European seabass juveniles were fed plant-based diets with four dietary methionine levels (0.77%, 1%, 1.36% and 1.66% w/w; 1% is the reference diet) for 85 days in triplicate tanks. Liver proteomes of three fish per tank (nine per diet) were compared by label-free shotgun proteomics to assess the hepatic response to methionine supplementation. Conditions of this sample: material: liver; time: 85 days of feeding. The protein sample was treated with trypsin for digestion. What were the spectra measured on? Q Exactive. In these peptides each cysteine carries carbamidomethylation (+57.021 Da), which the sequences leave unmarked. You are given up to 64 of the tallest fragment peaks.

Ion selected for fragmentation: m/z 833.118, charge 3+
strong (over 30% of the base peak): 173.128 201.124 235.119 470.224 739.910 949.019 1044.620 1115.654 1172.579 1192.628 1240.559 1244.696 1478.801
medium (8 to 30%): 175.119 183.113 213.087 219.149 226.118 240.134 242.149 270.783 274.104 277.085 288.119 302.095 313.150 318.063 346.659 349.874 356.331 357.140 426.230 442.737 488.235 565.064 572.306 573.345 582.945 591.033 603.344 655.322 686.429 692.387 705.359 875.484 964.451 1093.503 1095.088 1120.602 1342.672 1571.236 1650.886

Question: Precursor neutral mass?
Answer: With 1.00728 as the proton mass, (m/z − 1.00728) × 3 = 2496.332 Da.

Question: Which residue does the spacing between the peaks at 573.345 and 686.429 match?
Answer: The spacing comes out at 113.084. That corresponds to leucine or isoleucine (L/I), residue mass 113.084.

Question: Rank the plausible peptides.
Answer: {"ISGETIFVTAPHEATSGIIGVNRK": "99%"}

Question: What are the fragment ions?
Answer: 739.910 [y14++]; 1478.801 [y14]; 949.019 [y18++]; 1244.696 [y12]; 470.224 [b5-H2O]; 201.124 [b2]; 235.119 [PH internal]; 1044.620 [y10]; 1192.628 [y23++]; 173.128 [a2]; 1115.654 [y11]; 1120.602 [y21++]; 274.104 [SGE internal]; 1650.886 [y16]; 686.429 [y6]; 875.484 [y17++]; 288.119 [GET internal]; 488.235 [b5]; 240.134 [b3-H2O]; 183.113 [b2-H2O]; 573.345 [y5]

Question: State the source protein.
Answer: Clathrin heavy chain (cltca, A0A8P4G7Q3), residues 298 to 321.

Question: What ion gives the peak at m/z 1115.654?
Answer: The signal at m/z 1115.654 corresponds to y11, namely the last 11 residues (ATSGIIGVNRK), charge 1+.

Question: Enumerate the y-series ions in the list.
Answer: y5, y6, y10, y11, y12, y14, y16, y17, y18, y21 and y23.

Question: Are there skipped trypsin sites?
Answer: 1: after R23.